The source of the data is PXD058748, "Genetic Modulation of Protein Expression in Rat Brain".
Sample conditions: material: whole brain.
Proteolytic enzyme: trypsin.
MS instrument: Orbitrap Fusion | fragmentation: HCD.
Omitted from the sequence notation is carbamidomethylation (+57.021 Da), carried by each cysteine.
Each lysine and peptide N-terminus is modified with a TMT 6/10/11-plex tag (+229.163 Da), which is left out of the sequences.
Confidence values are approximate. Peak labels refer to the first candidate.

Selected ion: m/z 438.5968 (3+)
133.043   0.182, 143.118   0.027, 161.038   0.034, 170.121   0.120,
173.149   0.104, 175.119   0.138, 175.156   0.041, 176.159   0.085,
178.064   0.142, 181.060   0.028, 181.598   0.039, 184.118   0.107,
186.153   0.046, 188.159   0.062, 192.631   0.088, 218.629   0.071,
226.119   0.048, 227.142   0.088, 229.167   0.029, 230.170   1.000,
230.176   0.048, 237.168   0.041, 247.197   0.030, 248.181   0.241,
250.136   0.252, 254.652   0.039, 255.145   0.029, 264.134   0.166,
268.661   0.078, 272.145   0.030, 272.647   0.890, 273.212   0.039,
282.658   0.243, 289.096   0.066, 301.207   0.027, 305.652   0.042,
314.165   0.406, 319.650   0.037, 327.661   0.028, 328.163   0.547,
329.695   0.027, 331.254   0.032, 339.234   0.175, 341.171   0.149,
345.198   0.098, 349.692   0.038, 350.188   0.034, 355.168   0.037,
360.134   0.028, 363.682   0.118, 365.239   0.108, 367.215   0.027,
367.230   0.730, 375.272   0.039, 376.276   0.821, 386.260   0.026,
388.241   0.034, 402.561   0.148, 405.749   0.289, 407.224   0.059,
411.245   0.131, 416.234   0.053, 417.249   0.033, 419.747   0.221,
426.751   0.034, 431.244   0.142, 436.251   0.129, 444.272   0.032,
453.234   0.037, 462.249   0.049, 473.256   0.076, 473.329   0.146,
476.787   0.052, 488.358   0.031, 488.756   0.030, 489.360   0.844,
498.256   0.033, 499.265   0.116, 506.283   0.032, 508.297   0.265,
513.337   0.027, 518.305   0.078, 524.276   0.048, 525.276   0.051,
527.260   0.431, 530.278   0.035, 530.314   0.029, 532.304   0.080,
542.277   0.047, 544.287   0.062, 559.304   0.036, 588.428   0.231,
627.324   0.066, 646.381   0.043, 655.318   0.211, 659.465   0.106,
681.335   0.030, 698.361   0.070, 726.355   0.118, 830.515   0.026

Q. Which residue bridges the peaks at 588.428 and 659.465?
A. Observed 71.037, residue mass 71.037, matched to alanine (A).

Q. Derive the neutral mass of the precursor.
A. 1312.769 Da, found by subtracting 1.00728 from the m/z and multiplying the difference by 3.

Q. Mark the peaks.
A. 376.276 (y1); 489.360 (y2); 588.428 (y3); 659.465 (y4); 367.230 (b1); 184.118 (b1^2); 527.260 (b2); 264.134 (b2^2); 655.318 (b3); 328.163 (b3^2); 726.355 (b4); 363.682 (b4^2); 319.650 (b3-NH3^2); 355.168 (b4-NH3^2); 339.234 (a1); 499.265 (a2); 627.324 (a3); 698.361 (a4); 360.134 (int(CQA)); 133.043 (C(cam) immonium); 230.170 (intact tag)

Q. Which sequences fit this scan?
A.
1. HCQAVLK (prob. 0.99)